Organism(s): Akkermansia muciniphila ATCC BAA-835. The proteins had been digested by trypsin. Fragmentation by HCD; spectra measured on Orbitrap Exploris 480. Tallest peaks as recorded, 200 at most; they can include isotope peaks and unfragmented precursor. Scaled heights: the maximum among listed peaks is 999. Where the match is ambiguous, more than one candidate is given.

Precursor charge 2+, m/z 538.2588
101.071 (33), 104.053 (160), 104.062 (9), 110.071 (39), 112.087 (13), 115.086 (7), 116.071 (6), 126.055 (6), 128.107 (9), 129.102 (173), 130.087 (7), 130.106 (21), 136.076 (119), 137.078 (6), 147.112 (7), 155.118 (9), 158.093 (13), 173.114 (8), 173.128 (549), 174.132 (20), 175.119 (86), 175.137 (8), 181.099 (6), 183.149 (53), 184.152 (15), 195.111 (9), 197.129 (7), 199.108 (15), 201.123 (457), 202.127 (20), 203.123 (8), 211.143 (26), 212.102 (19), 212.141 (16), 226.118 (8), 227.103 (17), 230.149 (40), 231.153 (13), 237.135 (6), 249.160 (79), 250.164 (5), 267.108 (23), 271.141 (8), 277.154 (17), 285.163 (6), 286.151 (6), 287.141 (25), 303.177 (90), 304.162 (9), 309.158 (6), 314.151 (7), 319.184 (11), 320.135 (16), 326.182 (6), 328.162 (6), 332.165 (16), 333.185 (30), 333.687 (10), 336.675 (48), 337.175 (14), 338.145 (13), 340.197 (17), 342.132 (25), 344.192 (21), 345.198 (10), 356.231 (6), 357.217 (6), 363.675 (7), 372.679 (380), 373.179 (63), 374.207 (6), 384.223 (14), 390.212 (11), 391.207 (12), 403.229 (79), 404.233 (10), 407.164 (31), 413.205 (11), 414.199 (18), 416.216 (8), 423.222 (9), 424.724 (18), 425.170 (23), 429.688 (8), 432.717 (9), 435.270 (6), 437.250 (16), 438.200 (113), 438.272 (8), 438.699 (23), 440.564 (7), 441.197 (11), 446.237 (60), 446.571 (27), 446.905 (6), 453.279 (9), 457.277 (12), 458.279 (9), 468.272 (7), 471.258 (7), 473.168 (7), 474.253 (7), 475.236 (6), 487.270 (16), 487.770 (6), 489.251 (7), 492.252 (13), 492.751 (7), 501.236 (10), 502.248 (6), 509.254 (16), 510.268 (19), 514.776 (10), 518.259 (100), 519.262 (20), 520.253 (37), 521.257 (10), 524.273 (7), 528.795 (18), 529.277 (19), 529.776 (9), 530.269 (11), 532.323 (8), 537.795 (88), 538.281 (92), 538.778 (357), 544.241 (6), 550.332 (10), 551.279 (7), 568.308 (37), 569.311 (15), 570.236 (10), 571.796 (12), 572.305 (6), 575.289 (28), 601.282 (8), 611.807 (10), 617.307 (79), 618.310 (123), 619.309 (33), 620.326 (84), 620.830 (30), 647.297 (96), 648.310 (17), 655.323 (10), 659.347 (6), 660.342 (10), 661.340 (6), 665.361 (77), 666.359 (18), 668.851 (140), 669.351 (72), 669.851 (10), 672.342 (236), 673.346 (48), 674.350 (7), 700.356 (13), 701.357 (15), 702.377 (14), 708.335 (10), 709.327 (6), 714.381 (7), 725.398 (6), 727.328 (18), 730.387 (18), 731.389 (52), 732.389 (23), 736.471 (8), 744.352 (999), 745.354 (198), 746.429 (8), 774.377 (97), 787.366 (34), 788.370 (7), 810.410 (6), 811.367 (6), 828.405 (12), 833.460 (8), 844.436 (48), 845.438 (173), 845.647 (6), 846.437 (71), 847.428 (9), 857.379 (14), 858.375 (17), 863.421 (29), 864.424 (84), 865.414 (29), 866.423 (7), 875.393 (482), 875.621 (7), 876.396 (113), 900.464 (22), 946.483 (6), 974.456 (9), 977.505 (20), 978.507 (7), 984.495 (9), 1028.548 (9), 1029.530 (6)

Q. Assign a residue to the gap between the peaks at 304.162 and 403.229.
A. Taking the difference yields 99.067, in agreement with valine (V), residue mass 99.068.

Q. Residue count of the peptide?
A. Number of residues: 9.

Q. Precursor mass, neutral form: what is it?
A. Mass (neutral) 1074.503 Da, computed as (m/z − 1.00728) × 2.

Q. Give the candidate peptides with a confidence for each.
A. TVMPEDVER, very strong

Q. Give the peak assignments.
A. 104.053 M immonium | 112.087 R-NH3 immonium | 158.093 y1-NH3 | 173.128 a2 | 174.132 a2 M+1 | 175.119 y1 | 199.108 PE-CO internal | 201.123 b2 | 202.127 b2 M+1 | 227.103 PE internal | 286.151 y2-H2O | 304.162 y2 | 314.151 b3-H2O | 332.165 b3 | 342.132 PED internal | 363.675 y6-H2O 2+ | 372.679 y6 2+ | 373.179 y6 2+ M+1 | 403.229 y3 | 404.233 y3 M+1 | 429.688 y7-NH3 2+ | 438.200 y7 2+ | 438.699 y7 2+ M+1 | 441.197 PEDV internal | 473.168 MPED internal | 518.259 y4 | 519.262 y4 M+1 | 570.236 PEDVE internal | 647.297 y5 | 727.328 y6-NH3 | 744.352 y6 | 745.354 y6 M+1 | 857.379 y7-H2O | 875.393 y7 | 876.396 y7 M+1 | 974.456 y8